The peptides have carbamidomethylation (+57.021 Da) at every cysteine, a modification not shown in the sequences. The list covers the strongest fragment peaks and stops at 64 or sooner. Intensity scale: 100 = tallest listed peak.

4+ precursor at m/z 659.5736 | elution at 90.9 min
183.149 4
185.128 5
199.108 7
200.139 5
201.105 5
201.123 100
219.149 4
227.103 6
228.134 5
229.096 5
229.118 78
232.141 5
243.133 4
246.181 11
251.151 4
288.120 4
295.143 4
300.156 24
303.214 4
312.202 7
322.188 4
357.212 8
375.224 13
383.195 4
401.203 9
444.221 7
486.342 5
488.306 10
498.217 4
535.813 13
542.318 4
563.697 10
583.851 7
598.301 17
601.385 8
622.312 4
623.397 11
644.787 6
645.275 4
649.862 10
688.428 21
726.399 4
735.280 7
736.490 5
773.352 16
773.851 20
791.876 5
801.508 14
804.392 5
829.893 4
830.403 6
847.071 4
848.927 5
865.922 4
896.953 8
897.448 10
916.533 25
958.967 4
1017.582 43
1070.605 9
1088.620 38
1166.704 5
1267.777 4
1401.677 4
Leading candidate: PECWDGEHDIETPYGLLHVVIR
How sure: 90%
Mods: only the fixed ones
Elemental formula: C118H175N31O36S
Calculated monoisotopic mass: 2634.2537 Da
Bond coverage: 7 of 21
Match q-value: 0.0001
Source protein: Protein NDRG4 (Ndrg4, Q8BTG7)
Position in protein: 2-23
Taxon: Mus musculus
Precursor neutral mass: 2634.265 Da
Stretches of unproven order: P1-E2, C3-D9, I10-E11, P13-L16, V19-R22
Ions assigned: [(199.11, "a2"), (227.10, "b2"), (312.20, "y5^2+"), (486.34, "y4"), (563.70, "b9^2+"), (583.85, "y10^2+"), (623.40, "y5"), (735.28, "b12^2+"), (736.49, "y6"), (1166.70, "y10"), (1267.78, "y11")]
Another precursor seems to contribute: DLATDLSLIEVK [z=2] - b2 229.12, y2 246.18, b3 300.16, y3 375.22, b4 401.20, y4 488.31, y6 688.43, y7 801.51, y8 916.53, y9 1017.58, y10 1088.62

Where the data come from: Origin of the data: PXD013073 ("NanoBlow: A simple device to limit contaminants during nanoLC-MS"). Biological source: Mus musculus. Experimental condition: material: brain tryptic digest; dose: 100 ng peptide injected. The digesting enzyme was trypsin. MS/MS on Q Exactive, fragmentation by HCD.